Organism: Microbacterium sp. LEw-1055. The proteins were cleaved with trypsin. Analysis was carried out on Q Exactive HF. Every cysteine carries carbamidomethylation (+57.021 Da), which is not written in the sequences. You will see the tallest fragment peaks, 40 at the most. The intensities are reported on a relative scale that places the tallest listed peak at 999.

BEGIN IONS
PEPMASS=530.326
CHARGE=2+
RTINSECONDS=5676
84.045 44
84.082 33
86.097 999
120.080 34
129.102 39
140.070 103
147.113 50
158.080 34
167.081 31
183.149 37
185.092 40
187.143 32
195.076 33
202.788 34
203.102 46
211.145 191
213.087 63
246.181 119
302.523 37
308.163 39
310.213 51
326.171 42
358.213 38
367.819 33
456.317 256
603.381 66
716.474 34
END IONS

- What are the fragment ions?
  y1 +K (147.11) | y2 +V (246.18) | y4 +PL (456.32) | y5 +F (603.38) | y6 +L (716.47) | y1-H2O (129.10) | b2-H2O (213.09) | b3-H2O (326.17) | a2 (203.10) | int. PL-CO (183.15) | int. PL (211.15) | int. PLV (310.21) | int. LFP (358.21) | imm E-H2O (84.05) | imm K-NH3 (84.08) | imm L/I (86.10) | imm F (120.08)

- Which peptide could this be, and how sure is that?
  ETILFPLVK [confident]

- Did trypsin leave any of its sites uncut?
  None were missed.

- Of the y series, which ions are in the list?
  y1, y2, y4, y5 and y6.

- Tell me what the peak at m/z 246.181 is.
  The identity of the m/z 246.181 peak is y2: the last 2 residues (VK), charge 1+.